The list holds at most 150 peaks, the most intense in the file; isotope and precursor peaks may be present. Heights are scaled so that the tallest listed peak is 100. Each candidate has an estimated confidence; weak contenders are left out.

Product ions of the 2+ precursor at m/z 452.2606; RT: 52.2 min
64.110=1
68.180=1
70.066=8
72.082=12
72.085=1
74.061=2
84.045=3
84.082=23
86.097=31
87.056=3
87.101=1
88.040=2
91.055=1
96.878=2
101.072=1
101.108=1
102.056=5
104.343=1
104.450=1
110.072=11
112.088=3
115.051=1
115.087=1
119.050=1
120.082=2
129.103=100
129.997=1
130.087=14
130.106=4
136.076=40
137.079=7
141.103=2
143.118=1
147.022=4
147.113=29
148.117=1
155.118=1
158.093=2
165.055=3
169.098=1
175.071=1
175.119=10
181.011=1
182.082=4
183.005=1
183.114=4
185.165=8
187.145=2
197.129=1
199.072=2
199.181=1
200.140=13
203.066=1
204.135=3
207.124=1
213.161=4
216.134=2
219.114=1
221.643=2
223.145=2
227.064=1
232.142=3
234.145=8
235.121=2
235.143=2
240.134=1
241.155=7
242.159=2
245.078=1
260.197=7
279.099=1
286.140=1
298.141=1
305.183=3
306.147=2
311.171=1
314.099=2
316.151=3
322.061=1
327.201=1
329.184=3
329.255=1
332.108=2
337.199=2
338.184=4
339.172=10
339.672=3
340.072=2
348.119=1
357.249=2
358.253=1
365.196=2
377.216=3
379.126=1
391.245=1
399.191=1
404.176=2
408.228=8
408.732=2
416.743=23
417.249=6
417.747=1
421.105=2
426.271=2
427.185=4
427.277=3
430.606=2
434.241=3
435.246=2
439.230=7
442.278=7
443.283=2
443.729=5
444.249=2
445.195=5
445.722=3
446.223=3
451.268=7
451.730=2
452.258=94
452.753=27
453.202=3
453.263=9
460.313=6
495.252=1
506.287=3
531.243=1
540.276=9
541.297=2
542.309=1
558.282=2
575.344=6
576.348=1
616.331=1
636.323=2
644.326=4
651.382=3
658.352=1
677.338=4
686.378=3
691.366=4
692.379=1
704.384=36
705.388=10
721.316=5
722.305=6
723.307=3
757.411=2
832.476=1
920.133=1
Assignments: {"147.113": "y1 +K", "260.197": "y2 +I", "460.313": "y4 +SL", "575.344": "y5 +D", "704.384": "y6 +E", "832.476": "y7 +K", "416.743": "y7++", "200.140": "b2 +AK", "329.184": "b3 +E", "531.243": "b5 +DS", "644.326": "b6 +L", "757.411": "b7 +I", "129.103": "y1-H2O", "130.087": "y1-NH3", "686.378": "y6-H2O", "408.228": "y7-NH3++", "183.114": "b2-NH3", "311.171": "b3-H2O", "427.185": "b4-NH3", "616.331": "a6", "452.258": "precursor++", "298.141": "DSL-H2O internal", "314.099": "EDS-H2O internal", "316.151": "DSL internal", "332.108": "EDS internal", "445.195": "EDSL internal", "84.045": "imm(E-H2O)", "84.082": "imm(K-NH3)", "86.097": "imm(L/I)", "88.040": "imm(D)", "101.108": "imm(K)", "102.056": "imm(E)", "87.101": "imm(L/I) M+1", "130.106": "y1-H2O M+1", "148.117": "y1 M+1", "408.732": "y7-NH3++ M+1", "417.249": "y7++ M+1", "417.747": "y7++ M+2", "576.348": "y5 M+1", "705.388": "y6 M+1"}
Best match: AKEDSLIK
Reliability: near certain
Formula: C39H70N10O14 | Calculated mass: 902.5073 Da | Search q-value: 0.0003 | Protein match: H/ACA ribonucleoprotein complex subunit CBF5 (CBF5, P33322) | Protein positions: 412-419 | Observed mass: 902.507 Da

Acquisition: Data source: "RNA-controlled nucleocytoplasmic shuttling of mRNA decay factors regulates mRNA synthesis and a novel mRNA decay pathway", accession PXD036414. Species of origin: Saccharomyces cerevisiae. Conditions of this sample: treatment: anti-FLAG pull-down (bait Xrn1-FLAG); extract: SDS-PAGE in-gel tryptic digest. The peptides come from proteins digested with trypsin. Note that the data were acquired on Q Exactive with HCD fragmentation.